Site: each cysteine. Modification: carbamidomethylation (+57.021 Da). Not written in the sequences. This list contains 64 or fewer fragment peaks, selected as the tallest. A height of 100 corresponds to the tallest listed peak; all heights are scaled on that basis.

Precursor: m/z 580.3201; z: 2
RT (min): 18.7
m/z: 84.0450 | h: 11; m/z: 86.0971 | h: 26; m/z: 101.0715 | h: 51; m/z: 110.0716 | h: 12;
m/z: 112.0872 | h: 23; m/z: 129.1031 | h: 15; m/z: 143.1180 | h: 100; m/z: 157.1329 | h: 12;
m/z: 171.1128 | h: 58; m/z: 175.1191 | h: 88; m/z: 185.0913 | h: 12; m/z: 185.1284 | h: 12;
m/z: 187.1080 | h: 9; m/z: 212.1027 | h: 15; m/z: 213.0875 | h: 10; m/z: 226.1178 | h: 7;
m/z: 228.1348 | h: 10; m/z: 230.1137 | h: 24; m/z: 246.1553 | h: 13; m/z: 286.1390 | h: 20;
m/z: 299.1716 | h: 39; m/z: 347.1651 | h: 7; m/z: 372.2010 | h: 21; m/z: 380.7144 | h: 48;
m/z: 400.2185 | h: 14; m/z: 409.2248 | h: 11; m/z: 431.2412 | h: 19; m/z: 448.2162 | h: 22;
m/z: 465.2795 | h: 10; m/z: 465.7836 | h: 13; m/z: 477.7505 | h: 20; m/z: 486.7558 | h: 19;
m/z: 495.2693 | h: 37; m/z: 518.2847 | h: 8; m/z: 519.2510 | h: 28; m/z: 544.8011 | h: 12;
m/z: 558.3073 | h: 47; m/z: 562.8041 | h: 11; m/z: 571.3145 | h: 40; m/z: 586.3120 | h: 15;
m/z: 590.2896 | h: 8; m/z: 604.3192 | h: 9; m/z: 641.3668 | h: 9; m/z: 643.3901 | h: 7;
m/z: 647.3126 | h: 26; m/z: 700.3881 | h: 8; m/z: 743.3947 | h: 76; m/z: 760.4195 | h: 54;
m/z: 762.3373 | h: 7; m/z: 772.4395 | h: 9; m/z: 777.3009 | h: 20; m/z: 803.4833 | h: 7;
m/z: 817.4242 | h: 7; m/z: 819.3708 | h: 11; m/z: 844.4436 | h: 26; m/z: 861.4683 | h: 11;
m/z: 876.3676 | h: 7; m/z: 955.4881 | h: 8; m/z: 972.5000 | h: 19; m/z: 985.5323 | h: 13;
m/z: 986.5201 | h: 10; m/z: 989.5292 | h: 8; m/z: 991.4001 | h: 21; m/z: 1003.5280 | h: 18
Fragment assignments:
  175.1191 y1 +R
  760.4195 y6
  380.7144 y6^2
  861.4683 y7 +T
  431.2412 y7^2
  989.5292 y8 +Q
  495.2693 y8^2
  544.8011 y9^2 +V
  171.1128 b2 +AV
  299.1716 b3 +Q
  400.2185 b4 +T
  518.2847 y4-NH3
  743.3947 y6-NH3
  372.2010 y6-NH3^2
  844.4436 y7-NH3
  972.5000 y8-NH3
  486.7558 y8-NH3^2
  143.1180 a2
  571.3145 parent-H2O^2
  212.1027 int(QT-H2O)
  226.1178 int(PQ)
  228.1348 int(VQ)
  230.1137 int(QT)
  586.3120 int(PQGFR)
  84.0450 immonium Q-NH3
  101.0715 immonium Q
  112.0872 immonium R-NH3
ID: AVQTPQGFRR (prob. 99%)
Modified residues: none; Error: -0.1 ppm; Intensity explained: 62%; Organism: Frankia alni; Observed mass: 1158.626 Da; Order not shown by the fragments: P5-R9

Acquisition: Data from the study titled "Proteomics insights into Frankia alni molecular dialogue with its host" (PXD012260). Organism of origin: Frankia alni ACN14a. Experimental condition: strain: ACN14a. Peptides were generated by digestion with trypsin. These spectra were measured on Q Exactive.